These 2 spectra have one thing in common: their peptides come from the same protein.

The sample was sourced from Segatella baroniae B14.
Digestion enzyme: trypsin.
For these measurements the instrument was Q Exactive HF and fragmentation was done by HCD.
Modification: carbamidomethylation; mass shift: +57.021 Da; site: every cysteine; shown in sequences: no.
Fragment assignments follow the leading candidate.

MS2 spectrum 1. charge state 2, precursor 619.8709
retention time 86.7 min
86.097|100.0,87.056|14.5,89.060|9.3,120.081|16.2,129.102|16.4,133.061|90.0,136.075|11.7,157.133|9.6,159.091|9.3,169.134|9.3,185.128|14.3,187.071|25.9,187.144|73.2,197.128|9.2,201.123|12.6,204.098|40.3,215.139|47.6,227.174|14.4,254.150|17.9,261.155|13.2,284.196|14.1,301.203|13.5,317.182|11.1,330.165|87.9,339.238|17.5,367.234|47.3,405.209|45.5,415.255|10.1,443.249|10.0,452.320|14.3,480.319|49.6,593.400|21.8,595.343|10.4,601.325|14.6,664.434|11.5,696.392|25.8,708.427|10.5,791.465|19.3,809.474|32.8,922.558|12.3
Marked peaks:
133.061 y1 +N
204.098 y2 +A
317.182 y3 +L
215.139 b2 +TL
330.165 b3 +D
443.249 b4 +I
696.392 b7 +PVG
809.474 b8 +L
922.558 b9 +I
187.071 y2-NH3
197.128 b2-H2O
791.465 b8-H2O
187.144 a2
415.255 a4
157.133 internal LA-CO
185.128 internal LA
227.174 internal LI
254.150 internal PVG
284.196 internal GLI
367.234 internal IPVG
480.319 internal PVGLI
593.400 internal PVGLIL
86.097 imm L/I
87.056 imm N
Top hit: TLDIPVGLILAN, probability 0.99

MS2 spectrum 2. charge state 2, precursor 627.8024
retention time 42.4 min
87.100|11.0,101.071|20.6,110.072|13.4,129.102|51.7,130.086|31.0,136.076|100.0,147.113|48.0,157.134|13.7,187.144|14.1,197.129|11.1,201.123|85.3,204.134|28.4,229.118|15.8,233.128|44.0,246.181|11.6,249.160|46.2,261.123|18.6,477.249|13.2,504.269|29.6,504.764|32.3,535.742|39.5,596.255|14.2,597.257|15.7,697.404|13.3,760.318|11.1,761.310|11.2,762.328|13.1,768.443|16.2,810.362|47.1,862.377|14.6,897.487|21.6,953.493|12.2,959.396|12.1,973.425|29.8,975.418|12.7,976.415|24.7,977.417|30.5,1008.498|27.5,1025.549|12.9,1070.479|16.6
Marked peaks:
147.113 y1 +K
204.134 y2 +G
810.362 y7
973.425 y8 +Y
1070.479 y9 +P
535.742 y9++
129.102 y1-H2O
130.086 y1-NH3
157.134 a2
101.071 imm Q
136.076 imm Y
Top hit: IAPYYQDAEGK, probability 0.99

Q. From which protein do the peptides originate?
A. Sialic acid-specific 9-O-acetylesterase (PBR_0354, D8DY05).

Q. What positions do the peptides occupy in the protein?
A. TLDIPVGLILAN (190-201), IAPYYQDAEGK (303-313).

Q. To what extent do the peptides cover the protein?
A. 23 of 485 amino acid residues (5%).